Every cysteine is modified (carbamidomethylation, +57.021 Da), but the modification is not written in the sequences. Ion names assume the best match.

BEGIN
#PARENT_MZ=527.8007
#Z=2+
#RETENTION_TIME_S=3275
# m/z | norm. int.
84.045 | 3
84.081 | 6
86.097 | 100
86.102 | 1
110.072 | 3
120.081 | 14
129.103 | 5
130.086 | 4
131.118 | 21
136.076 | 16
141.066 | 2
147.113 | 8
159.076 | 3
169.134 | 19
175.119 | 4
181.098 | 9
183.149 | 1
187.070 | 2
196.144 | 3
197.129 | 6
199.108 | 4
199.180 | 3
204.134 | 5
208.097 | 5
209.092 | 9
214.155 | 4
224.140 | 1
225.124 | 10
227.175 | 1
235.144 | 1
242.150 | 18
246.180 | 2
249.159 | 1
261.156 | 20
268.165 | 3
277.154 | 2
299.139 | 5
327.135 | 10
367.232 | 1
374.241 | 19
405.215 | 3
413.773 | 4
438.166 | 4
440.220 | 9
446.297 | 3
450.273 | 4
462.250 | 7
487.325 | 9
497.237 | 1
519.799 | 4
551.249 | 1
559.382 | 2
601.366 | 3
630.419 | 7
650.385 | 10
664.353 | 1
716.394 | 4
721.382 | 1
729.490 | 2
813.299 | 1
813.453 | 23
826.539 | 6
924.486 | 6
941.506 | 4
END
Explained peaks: 84.045 [imm(Q-NH3)] | 84.081 [imm(K-NH3)] | 86.097 [imm(L/I)] | 129.103 [y1-H2O] | 130.086 [y1-NH3] | 136.076 [imm(Y)] | 147.113 [y1] | 199.180 [LL-CO internal] | 204.134 [y2] | 214.155 [a2] | 224.140 [b2-H2O] | 225.124 [b2-NH3] | 227.175 [LL internal] | 242.150 [b2] | 249.159 [YL-CO internal] | 261.156 [y3] | 277.154 [YL internal] | 299.139 [YY-CO internal] | 327.135 [YY internal] | 374.241 [y4] | 405.215 [b3] | 440.220 [YYL internal] | 487.325 [y5] | 551.249 [b4-NH3] | 650.385 [y6] | 813.453 [y7] | 924.486 [y8-NH3] | 941.506 [y8]
Candidate sequences: {"IQYYLLGGK": "very strong"}
Modified residues: none; Matched intensity: 65%; Bond coverage: 8 of 8; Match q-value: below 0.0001; Measured neutral mass: 1053.587 Da; Residues whose order the peaks leave open: none

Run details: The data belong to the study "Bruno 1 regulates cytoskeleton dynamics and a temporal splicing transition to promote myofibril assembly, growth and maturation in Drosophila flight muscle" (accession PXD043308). The origin of the sample is Drosophila melanogaster. The sample: material: flight muscle. Proteolysis was carried out with trypsin. MS/MS on Q Exactive HF, fragmentation by HCD.